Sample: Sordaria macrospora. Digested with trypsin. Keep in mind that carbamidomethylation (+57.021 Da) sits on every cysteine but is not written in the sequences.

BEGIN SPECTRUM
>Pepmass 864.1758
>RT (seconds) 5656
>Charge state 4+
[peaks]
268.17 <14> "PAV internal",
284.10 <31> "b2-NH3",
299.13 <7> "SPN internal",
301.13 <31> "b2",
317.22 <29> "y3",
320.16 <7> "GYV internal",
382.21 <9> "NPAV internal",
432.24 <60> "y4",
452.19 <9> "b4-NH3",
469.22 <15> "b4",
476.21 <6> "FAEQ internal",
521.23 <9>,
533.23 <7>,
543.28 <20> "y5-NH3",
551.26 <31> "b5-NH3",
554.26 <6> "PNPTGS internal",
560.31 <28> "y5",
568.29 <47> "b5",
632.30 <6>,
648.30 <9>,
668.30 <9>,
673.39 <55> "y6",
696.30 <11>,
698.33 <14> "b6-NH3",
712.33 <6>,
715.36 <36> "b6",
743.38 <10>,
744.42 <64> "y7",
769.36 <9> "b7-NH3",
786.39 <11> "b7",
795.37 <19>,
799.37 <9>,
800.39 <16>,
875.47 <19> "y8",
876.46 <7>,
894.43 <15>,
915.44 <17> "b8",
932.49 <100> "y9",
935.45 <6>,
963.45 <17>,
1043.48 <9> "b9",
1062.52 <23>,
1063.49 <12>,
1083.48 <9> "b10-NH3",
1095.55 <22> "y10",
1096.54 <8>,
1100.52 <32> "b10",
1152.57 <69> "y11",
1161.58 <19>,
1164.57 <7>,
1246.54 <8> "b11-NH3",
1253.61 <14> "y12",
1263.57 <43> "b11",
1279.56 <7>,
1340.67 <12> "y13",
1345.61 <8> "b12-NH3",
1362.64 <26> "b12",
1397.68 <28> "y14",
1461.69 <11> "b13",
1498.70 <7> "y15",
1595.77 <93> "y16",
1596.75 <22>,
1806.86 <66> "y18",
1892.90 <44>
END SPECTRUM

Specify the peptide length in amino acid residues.
It contains 33 residues.

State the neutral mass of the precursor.
3452.674 Da; that is (m/z − 1.00728) times 4.

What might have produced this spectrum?
WNPAVFAEQGYVVVSPNPTGSTGYGMALQN(deam)GIK
How sure: 99%

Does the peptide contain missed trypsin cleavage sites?
No site was missed.

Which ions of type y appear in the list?
y3, y4, y5, y6, y7, y8, y9, y10, y11, y12, y13, y14, y15, y16 and y18.

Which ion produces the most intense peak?
m/z 932.49 represents y9, namely the last 9 residues (GMALQNGIK), charge 1+.

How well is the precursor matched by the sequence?
The error is +0.9 ppm relative to the theoretical m/z of 864.1750.